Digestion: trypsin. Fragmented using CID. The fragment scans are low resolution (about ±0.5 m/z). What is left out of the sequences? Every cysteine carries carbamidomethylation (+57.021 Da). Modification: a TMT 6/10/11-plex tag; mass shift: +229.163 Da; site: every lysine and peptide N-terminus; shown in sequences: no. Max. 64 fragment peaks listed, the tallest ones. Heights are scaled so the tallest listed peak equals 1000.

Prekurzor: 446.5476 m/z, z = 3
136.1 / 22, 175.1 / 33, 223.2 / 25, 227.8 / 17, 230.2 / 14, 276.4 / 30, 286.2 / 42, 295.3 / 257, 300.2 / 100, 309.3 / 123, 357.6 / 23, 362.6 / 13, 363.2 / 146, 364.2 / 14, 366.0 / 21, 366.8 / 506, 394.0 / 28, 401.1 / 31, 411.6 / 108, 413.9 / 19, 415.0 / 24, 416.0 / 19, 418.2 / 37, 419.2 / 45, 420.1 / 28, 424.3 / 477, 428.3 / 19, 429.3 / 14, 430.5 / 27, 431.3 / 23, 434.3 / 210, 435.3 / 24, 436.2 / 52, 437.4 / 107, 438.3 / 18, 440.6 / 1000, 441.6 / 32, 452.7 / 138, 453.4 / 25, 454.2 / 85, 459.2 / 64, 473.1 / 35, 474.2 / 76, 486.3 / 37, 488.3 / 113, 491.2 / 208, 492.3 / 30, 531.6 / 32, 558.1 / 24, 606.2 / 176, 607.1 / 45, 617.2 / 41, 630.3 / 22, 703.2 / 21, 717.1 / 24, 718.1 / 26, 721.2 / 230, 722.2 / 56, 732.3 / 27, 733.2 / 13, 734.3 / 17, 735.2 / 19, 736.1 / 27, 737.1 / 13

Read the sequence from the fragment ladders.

Since the precursor at m/z 446.5476 has charge 3+, its neutral mass is 1336.621 Da.

The y series is read from the C-terminus and starts from water plus a proton (19.018):
y1 175.1: +156.1 = R
y3 363.2: +188.1 = a mass that would fit G + M, or S + T
y4 434.3: +71.1 = A
y5 491.2: +56.9 = G
y6 606.2: +115.0 = D
y7 721.2: +115.0 = D
Spacing between the final y ion and MH+: 616.4 = a stretch that the mass alone does not identify

The b series is read from the N-terminus and starts from a proton (1.007):
b2 454.2: +453.2 = a mass that would fit H + S, after taking off the terminal +229.16
b3 617.2: +163.0 = Y
b4 732.3: +115.1 = D

Sequence with mass gaps: {453.2}YDDGA{188.1}R.

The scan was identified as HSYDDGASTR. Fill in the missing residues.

453.2 Da is (tmt)-HS, whose residues add up to 453.254.
188.1 Da is ST, whose residues add up to 188.080.
Calculated mass 1336.621 Da; observed 1336.621 Da.

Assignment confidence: 99%
Annotated peaks: precursor-H2O^3 at 440.6, b4^2 at 366.8, b5^2 at 424.3, y7 at 721.2, y4 at 434.3, y5 at 491.2, y6 at 606.2, y3 at 363.2, b6^2 at 452.7, b3^2 at 309.3, b7^2 at 488.3, b2 at 454.2, y7 13C at 722.2, b2-H2O at 436.2, y6 13C at 607.1, b3 at 617.2, y9^2 at 486.3, y1 at 175.1, y5 13C at 492.3, b4 at 732.3, y4 13C at 435.3, imm Y at 136.1, y3 13C at 364.2, b4 13C at 733.2